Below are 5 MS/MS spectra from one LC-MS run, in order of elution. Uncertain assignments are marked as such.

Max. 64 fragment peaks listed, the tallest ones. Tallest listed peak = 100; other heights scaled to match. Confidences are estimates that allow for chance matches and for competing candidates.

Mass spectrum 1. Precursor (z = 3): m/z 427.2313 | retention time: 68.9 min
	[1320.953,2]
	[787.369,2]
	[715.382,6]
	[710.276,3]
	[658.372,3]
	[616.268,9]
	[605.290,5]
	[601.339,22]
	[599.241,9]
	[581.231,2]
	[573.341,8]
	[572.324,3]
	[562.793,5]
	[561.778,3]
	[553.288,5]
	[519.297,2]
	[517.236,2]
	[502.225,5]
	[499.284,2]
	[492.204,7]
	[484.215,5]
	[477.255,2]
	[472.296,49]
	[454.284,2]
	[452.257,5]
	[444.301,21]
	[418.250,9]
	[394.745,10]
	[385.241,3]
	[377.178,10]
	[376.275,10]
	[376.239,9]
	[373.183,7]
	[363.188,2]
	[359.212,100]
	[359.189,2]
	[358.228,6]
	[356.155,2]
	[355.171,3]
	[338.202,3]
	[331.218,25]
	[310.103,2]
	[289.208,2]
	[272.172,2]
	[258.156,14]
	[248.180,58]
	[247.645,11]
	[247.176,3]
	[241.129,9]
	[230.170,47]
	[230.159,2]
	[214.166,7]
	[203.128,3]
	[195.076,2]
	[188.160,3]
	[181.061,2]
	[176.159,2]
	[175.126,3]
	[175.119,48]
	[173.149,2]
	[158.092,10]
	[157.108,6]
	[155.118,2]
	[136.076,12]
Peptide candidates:
1) (+229.16)-STTRLDSDR | probable
Intensity explained: 27%
Fragment ions: 157.108 -> y1-H2O, 158.092 -> y1-NH3, 175.119 -> y1, 230.170 -> intact tag, 289.208 -> a1, 338.202 -> b4++, 377.178 -> y3, 394.745 -> b5++, 418.250 -> b2, 452.257 -> b6++, 492.204 -> y4, 519.297 -> b3, 553.288 -> b8++, 605.290 -> y5, 658.372 -> b4-NH3

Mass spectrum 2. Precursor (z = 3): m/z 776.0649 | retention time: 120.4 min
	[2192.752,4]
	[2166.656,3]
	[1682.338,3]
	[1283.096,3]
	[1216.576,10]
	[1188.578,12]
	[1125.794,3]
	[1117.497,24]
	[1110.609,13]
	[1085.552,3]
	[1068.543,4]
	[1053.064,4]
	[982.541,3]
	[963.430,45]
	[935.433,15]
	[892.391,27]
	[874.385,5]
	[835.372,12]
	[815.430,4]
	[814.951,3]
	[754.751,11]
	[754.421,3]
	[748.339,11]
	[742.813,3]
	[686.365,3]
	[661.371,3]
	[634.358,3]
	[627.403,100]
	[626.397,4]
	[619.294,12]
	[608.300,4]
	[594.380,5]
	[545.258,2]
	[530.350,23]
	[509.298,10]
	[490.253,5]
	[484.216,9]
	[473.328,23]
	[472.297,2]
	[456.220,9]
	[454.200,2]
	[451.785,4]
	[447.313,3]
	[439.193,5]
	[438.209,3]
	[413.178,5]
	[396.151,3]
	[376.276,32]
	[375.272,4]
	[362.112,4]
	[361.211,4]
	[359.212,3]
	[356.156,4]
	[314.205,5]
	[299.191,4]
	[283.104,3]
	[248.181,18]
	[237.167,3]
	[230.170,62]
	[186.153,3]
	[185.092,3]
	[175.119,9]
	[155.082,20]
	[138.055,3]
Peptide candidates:
1) (+229.16)-MEEESGAPGVPSGNGAPGPK(+229.16) | secure
Intensity explained: 74%
Fragment ions: 155.082 -> PG internal, 185.092 -> PS internal, 230.170 -> intact tag, 237.167 -> y2++, 314.205 -> y4++, 356.156 -> PSGN internal, 361.211 -> b1, 376.276 -> y1, 413.178 -> PSGNG internal, 473.328 -> y2, 484.216 -> PSGNGA internal, 490.253 -> b2, 530.350 -> y3, 619.294 -> b3, 627.403 -> y4, 748.339 -> b4, 835.372 -> b5, 874.385 -> b6-H2O, 892.391 -> b6, 935.433 -> a7, 963.430 -> b7, 1110.609 -> y10, 1117.497 -> b9, 1188.578 -> a10, 1216.576 -> b10

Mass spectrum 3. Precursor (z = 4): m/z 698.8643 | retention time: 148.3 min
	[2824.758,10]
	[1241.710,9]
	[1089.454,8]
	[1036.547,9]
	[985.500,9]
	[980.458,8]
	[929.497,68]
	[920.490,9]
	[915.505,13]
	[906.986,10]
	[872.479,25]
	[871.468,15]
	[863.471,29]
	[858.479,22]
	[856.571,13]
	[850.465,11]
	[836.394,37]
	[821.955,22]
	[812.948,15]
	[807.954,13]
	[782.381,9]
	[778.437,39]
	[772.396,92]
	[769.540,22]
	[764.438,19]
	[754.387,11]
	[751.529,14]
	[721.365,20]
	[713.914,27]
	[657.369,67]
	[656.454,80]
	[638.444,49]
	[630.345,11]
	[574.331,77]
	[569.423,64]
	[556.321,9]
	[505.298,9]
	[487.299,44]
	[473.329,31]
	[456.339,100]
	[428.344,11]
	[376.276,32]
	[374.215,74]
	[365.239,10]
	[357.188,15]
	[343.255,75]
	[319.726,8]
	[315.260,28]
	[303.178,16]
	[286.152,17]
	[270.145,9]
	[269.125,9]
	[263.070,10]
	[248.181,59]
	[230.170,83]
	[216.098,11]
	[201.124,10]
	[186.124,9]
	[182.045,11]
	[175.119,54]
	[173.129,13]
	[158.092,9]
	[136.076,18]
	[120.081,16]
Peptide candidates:
1) (+229.16)-LLISLSQGNRDESTNVDM(+15.99)SLAQR | secure
Intensity explained: 78%
Fragment ions: 158.092 -> y1-NH3, 173.129 -> IS-CO internal, 175.119 -> y1, 201.124 -> IS internal, 216.098 -> SQ internal, 230.170 -> intact tag, 263.070 -> DM(+15.99) internal, 286.152 -> y2-NH3, 303.178 -> y2, 315.260 -> a1, 343.255 -> b1, 357.188 -> y3-NH3, 374.215 -> y3, 428.344 -> a2, 456.339 -> b2, 487.299 -> y4, 556.321 -> y5-H2O, 569.423 -> b3, 574.331 -> y5, 638.444 -> b4-H2O, 656.454 -> b4, 657.369 -> y6-CH4SO, 713.914 -> b11++, 721.365 -> y6, 751.529 -> b5-H2O, 769.540 -> b5, 772.396 -> y7-CH4SO, 778.437 -> b12++, 812.948 -> b13-H2O++, 821.955 -> b13++, 836.394 -> y7, 856.571 -> b6, 863.471 -> b14-H2O++, 871.468 -> y8-CH4SO, 872.479 -> b14++, 920.490 -> b15-H2O++, 929.497 -> b15++, 1036.547 -> b17++

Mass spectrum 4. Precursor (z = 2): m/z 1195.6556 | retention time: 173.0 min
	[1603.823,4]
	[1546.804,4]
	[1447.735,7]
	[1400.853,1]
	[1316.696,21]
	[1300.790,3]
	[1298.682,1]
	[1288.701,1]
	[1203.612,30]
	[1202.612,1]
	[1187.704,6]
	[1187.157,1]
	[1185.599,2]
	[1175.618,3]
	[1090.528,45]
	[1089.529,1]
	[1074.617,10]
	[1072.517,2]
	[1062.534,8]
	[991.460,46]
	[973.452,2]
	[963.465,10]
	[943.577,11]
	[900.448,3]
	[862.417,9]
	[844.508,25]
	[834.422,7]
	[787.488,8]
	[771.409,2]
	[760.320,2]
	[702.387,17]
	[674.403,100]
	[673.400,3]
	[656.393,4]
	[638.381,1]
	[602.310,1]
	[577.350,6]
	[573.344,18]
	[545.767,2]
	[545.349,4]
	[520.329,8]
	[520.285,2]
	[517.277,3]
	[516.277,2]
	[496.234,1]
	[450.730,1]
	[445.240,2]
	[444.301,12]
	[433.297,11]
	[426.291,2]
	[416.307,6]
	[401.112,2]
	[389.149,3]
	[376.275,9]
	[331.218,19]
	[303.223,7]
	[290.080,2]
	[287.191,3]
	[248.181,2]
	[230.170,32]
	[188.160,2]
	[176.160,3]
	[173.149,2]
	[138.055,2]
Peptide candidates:
1) (+229.16)-TIEEC(+57.02)EVILMVGLPGSGK(+229.16) | secure
Intensity explained: 92%
Fragment ions: 230.170 -> intact tag, 290.080 -> EC(+57.02) internal, 303.223 -> a1, 331.218 -> b1, 376.275 -> y1, 389.149 -> C(+57.02)EV internal, 416.307 -> a2, 426.291 -> b2-H2O, 433.297 -> y2, 444.301 -> b2, 520.329 -> y3, 545.349 -> a3, 573.344 -> b3, 577.350 -> y4, 656.393 -> y5-H2O, 674.403 -> y5, 702.387 -> b4, 787.488 -> y6, 834.422 -> a5, 844.508 -> y7, 862.417 -> b5, 943.577 -> y8, 963.465 -> a6, 973.452 -> b6-H2O, 991.460 -> b6, 1062.534 -> a7, 1072.517 -> b7-H2O, 1074.617 -> y9, 1090.528 -> b7, 1175.618 -> a8, 1185.599 -> b8-H2O, 1187.704 -> y10, 1203.612 -> b8, 1288.701 -> a9, 1298.682 -> b9-H2O, 1300.790 -> y11, 1316.696 -> b9, 1447.735 -> b10, 1546.804 -> b11, 1603.823 -> b12

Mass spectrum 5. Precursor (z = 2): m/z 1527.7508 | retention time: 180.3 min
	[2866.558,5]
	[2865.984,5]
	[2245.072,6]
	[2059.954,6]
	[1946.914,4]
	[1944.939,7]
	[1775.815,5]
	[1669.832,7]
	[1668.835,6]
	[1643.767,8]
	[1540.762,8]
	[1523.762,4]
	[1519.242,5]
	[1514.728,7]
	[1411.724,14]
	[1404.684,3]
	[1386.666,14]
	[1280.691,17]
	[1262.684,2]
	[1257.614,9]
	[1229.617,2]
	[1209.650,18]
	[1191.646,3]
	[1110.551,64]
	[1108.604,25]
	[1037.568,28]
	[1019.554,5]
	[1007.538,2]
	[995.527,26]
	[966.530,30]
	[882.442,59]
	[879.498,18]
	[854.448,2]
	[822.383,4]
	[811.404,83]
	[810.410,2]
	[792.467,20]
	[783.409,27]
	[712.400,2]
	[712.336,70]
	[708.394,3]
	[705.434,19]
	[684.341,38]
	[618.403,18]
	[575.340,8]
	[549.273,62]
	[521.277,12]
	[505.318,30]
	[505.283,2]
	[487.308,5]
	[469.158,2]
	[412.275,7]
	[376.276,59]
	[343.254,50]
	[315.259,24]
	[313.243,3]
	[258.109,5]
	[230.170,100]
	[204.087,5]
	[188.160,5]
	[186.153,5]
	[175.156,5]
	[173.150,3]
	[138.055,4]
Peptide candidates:
1) (+229.16)-LC(+57.02)YVALDFEQEM(+15.99)AMAASSSSLEK(+229.16) | favoured
2) (+229.16)-LC(+57.02)YVALDFEQEMAM(+15.99)AASSSSLEK(+229.16) | outside chance
Positional isomers that this scan does not fully resolve.
Fragment ions (top candidate): 230.170 -> intact tag, 315.259 -> a1, 343.254 -> b1, 376.276 -> y1, 487.308 -> y2-H2O, 505.318 -> y2, 618.403 -> y3, 705.434 -> y4, 792.467 -> y5, 879.498 -> y6, 966.530 -> y7, 1019.554 -> y8-H2O, 1037.568 -> y8, 1108.604 -> y9, 1519.242 -> parent-NH3++

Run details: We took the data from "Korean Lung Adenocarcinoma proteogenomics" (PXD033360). Source species: Homo sapiens. Experimental condition: material: lung tissue; clinical group: never-smoker lung adenocarcinoma without EGFR or ALK alteration; extract: tryptic peptides, high-pH reversed-phase fraction, global proteome; fraction: 20. Cleaved with trypsin. Precursors were fragmented using HCD; instrument: Q Exactive.